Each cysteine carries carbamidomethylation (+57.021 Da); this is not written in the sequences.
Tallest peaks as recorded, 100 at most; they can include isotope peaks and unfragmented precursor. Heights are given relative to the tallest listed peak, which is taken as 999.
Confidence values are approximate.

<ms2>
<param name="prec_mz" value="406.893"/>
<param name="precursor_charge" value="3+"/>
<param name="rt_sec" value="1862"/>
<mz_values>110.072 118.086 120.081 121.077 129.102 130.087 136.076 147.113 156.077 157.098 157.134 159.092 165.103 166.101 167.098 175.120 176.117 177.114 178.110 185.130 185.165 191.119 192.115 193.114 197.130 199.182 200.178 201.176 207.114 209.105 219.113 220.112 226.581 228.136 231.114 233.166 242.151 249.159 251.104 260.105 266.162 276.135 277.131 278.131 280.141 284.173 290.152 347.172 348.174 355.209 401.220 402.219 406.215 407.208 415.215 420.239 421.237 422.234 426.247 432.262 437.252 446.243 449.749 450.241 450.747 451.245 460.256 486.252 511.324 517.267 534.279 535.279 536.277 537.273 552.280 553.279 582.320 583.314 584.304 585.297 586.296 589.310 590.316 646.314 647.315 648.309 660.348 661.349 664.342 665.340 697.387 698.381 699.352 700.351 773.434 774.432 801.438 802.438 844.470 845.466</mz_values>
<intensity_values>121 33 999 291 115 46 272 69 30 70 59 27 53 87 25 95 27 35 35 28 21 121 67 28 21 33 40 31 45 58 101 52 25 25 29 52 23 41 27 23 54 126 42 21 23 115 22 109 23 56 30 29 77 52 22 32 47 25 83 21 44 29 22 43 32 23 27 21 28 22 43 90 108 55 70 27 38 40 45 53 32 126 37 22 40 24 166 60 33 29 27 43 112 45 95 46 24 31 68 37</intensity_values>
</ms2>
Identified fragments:
147.11,y(1) +K
284.17,y(2) +H
355.21,y(3) +A
178.11,y(3)++
426.25,y(4) +A
589.31,y(5) +Y
660.35,y(6) +A
773.43,y(7) +L
844.47,y(8) +A
157.10,b(2) +VG
228.14,b(3) +A
446.24,b(5) +FA
130.09,y(1)-NH3
266.16,y(2)-H2O
129.10,a(2)
401.22,parent-NH3+++
157.13,int AL-CO
185.13,int AL
191.12,int AF-CO
209.11,int AH
219.11,int AF
276.14,int GAF
280.14,int AAH
290.15,int AFA
347.17,int GAFA
110.07,imm(H)
120.08,imm(F)
136.08,imm(Y)
348.17,int GAFA isotope
590.32,y(5) isotope
661.35,y(6) isotope
774.43,y(7) isotope
845.47,y(8) isotope
Sequence: VGAFALAYAAHK
Chance of being right: 0.99
Modified residues: none
Chemical formula: C58H87N15O14
Explained intensity: 54%
Order taken from the database: V1-G2

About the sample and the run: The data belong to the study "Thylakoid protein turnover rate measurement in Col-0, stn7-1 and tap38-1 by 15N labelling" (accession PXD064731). The biological source of the sample is Arabidopsis thaliana. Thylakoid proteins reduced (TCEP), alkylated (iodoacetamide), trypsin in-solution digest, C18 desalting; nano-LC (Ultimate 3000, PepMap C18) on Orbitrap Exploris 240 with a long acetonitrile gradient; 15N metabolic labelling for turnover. The sample: strain: Col-0; genotype: wild type; treatment: 15N metabolic labelling. Enzyme used for proteolysis: trypsin. Recorded with HCD fragmentation (instrument: Orbitrap Exploris 240).